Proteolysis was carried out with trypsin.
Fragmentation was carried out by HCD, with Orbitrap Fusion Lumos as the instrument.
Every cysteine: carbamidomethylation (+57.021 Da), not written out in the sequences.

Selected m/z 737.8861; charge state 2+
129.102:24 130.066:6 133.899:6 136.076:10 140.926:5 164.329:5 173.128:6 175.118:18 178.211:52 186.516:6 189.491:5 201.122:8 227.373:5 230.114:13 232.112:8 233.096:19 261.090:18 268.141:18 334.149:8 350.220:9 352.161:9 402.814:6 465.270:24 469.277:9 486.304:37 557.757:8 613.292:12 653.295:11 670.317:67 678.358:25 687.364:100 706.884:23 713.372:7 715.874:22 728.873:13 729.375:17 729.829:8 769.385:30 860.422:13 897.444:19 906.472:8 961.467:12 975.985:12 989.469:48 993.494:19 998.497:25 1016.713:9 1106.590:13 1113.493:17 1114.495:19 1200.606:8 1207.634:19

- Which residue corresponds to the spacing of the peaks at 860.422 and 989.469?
  Here the gap is 129.047, a match for glutamate (E) with its residue mass of 129.043.

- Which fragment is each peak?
  y4 (486.304), y7 (906.472), y8 (993.494), y9 (1106.590), y10 (1207.634), b2 (268.141), b7 (860.422), b8 (989.469), b11++ (678.358), y4-NH3 (469.277), b3-NH3 (352.161), p-H2O++ (728.873), p-NH3++ (729.375), immonium Y (136.076)

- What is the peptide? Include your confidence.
  [Gln->pyro-Glu]-QRTLSYQEPLRT
Confidence: 0.99

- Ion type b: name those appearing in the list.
  b2, b7, b8 and b11.

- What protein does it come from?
  Coagulation factor XIII B chain (F13B, F6XAB8), residues 650 to 661.

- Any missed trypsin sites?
  The sequence shows 2: after R2 and R11.